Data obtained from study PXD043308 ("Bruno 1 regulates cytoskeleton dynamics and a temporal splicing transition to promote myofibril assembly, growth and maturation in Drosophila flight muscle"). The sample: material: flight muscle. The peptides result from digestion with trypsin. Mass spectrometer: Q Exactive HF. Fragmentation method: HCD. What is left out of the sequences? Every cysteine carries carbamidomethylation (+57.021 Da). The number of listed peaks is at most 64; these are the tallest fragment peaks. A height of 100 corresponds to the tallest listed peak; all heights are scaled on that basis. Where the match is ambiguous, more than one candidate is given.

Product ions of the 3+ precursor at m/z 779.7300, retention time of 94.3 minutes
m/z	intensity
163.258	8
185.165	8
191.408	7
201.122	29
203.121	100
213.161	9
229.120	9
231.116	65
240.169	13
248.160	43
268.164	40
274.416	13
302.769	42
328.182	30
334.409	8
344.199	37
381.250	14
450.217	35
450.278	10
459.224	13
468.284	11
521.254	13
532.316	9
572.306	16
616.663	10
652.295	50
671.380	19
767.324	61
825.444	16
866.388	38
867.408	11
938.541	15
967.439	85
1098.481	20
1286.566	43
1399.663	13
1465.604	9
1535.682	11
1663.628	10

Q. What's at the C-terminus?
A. Lysine (K).

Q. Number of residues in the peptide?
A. Residue count: 22.

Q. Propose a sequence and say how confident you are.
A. MVLVDLPGIISTMTVDMASDTK
Certainty: confident, 99%

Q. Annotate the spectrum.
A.
185.17,internal-VL-CO
201.12,internal-IS
203.12,a2
213.16,internal-VL
229.12,internal-DL
231.12,b2
248.16,y2
268.16,internal-LPG
344.20,b3
381.25,internal-LPGI
450.22,y4
468.28,internal-PGIIS
521.25,y5
652.30,y6
671.38,b6
767.32,y7
825.44,b8
866.39,y8
938.54,b9
967.44,y9
1098.48,y10
1286.57,y12
1399.66,y13

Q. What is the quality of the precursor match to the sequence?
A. Compared with the calculated m/z (779.7299), the error amounts to +0.2 ppm.

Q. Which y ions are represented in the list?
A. y2, y4, y5, y6, y7, y8, y9, y10, y12 and y13.

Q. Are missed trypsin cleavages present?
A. No.